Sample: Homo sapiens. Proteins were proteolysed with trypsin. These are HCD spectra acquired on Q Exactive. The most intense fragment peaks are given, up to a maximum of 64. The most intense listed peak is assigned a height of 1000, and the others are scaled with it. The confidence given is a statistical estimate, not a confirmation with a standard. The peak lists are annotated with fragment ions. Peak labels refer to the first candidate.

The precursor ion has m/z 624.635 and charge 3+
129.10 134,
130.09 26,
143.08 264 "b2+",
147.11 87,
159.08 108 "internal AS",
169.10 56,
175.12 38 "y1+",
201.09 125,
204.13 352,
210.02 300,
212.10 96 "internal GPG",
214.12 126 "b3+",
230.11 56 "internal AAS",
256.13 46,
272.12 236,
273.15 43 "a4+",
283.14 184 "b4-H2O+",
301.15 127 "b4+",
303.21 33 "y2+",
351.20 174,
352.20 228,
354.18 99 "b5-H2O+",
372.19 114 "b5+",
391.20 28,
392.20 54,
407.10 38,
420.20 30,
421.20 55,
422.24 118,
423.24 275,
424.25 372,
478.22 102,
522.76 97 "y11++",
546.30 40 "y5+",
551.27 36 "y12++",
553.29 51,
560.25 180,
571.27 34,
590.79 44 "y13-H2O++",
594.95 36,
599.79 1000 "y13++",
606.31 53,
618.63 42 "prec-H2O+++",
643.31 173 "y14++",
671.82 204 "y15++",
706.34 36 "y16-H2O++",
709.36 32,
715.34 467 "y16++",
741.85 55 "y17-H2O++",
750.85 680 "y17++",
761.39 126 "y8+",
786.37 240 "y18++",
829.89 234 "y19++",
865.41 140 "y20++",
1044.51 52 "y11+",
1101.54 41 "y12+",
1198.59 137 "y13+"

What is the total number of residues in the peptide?
The peptide has 22 residues.

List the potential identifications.
AAASAASGSPGPGEGSAGGEKR
Confidence: very strong

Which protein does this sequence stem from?
Transcription intermediary factor 1-beta (TRIM28, Q13263), residues 11 to 32.

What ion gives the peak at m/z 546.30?
Ion y5+ is the peak at m/z 546.30: the last 5 residues (GGEKR), charge 1+.